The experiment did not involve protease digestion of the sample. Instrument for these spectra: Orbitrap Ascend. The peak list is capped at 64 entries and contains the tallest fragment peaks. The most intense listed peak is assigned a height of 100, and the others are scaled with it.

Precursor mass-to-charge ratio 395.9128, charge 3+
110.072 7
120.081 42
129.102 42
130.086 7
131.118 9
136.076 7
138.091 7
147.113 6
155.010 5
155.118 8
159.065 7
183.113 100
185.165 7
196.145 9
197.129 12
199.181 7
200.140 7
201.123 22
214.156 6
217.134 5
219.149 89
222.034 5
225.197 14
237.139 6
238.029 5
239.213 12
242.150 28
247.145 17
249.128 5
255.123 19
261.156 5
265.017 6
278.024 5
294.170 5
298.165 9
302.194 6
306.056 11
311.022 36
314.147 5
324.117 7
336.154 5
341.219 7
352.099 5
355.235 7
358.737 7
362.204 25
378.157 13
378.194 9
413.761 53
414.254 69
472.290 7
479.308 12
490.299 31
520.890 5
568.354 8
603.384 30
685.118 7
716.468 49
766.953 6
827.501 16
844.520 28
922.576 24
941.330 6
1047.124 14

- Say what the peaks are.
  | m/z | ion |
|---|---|
| 414.254 | y7-NH3++ |
| 413.761 | y7-H2O++ |
| 716.468 | y6 |
| 129.102 | y1-H2O |
| 490.299 | y4 |
| 603.384 | y5 |
| 844.520 | y7 |
| 362.204 | y3 |
| 201.123 | a2 |
| 827.501 | y7-NH3 |
| 479.308 | y8++ |
| 130.086 | y1-NH3 |
| 355.235 | internal-IQL |
| 358.737 | y6++ |
| 341.219 | internal-VIQ |
| 472.290 | y4-H2O |
| 147.113 | y1 |
| 302.194 | y5++ |
| 237.139 | y4-NH3++ |
| 261.156 | y2 |

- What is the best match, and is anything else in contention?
  #1 EVIQLIKTNK: almost certain